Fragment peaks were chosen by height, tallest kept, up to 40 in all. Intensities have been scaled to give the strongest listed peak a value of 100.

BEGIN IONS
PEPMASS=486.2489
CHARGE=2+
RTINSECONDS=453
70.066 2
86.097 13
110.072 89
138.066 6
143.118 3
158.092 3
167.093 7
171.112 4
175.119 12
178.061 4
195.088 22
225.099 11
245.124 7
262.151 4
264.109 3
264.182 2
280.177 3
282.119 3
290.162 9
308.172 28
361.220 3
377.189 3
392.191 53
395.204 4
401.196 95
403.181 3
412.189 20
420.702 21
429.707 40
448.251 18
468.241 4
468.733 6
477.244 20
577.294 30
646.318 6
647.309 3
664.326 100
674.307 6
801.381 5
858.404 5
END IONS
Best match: LGHSESVSR
Reliability: 99%
Other candidates: none
Mods: none
Formula: C39H66N14O15
Calculated monoisotopic mass: 970.4832 Da
Error: +0.0 ppm
Matched intensity: 92%
Order not fixed by the main ion series: none
Interpreted peaks: 86.10 -> imm. L/I, 110.07 -> imm. H, 143.12 -> a2, 158.09 -> y1-NH3, 167.09 -> GH-CO internal, 171.11 -> b2, 175.12 -> y1, 195.09 -> GH internal, 225.10 -> HS internal, 245.12 -> y2-NH3, 262.15 -> y2, 264.11 -> GHS-H2O internal, 280.18 -> a3, 282.12 -> GHS internal, 290.16 -> b3-H2O, 308.17 -> b3, 361.22 -> y3, 377.19 -> b4-H2O, 392.19 -> y7-H2O^2, 395.20 -> b4, 401.20 -> y7^2, 403.18 -> SESV internal, 420.70 -> y8-H2O^2, 429.71 -> y8^2, 448.25 -> y4, 477.24 -> prec-H2O^2, 577.29 -> y5, 646.32 -> y6-H2O, 664.33 -> y6, 801.38 -> y7, 858.40 -> y8

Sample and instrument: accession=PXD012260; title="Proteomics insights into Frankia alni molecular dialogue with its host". Organism(s): Frankia alni ACN14a. Experimental condition: strain: ACN14a. Proteins were proteolysed with trypsin. The experiment used Q Exactive as its mass spectrometer.